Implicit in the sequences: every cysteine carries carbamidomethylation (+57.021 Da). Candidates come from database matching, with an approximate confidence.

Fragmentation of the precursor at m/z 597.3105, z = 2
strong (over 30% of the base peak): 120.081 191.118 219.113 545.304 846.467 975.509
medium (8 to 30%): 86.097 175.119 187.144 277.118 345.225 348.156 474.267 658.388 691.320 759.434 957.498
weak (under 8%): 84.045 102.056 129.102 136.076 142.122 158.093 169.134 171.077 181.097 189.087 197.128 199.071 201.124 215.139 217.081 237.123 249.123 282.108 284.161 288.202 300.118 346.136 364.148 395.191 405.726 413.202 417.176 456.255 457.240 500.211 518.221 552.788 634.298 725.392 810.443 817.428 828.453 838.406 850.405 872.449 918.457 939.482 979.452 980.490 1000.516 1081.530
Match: AFESTLAEGIR - 0.99
Chemical formula: C52H84N14O18 | Calculated mass: 1192.6088 Da | Precursor mass error: -2.0 ppm | Observed mass: 1192.606 Da | Residues the ladder does not order: A1-F2
Fragment matches: 84.045 (imm E-H2O); 86.097 (imm L/I); 102.056 (imm E); 120.081 (imm F); 158.093 (y1-NH3+); 171.077 (int(ST-H2O)); 175.119 (y1+); 187.144 (int(TL-CO)); 189.087 (int(ST)); 191.118 (a2+); 197.128 (int(TL-H2O)); 199.071 (int(ES-H2O)); 215.139 (int(TL)); 217.081 (int(ES)); 219.113 (b2+); 249.123 (int(FE-CO)); 277.118 (int(FE)); 288.202 (y2+); 345.225 (y3+); 348.156 (b3+); 364.148 (int(FES)); 417.176 (b4-H2O+); 456.255 (y4-H2O+); 457.240 (y4-NH3+); 474.267 (y4+); 518.221 (b5-H2O+); 545.304 (y5+); 552.788 (y10-H2O++); 658.388 (y6+); 759.434 (y7+); 828.453 (y8-H2O+); 846.467 (y8+); 957.498 (y9-H2O+); 975.509 (y9+)

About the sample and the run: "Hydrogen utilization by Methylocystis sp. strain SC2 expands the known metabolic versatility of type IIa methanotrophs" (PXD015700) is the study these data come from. Sample source (organism): Methylocystis hydrogenophila. Recorded for this sample: strain: SC2; material: cells. Digestion: trypsin. These spectra were measured on Q Exactive.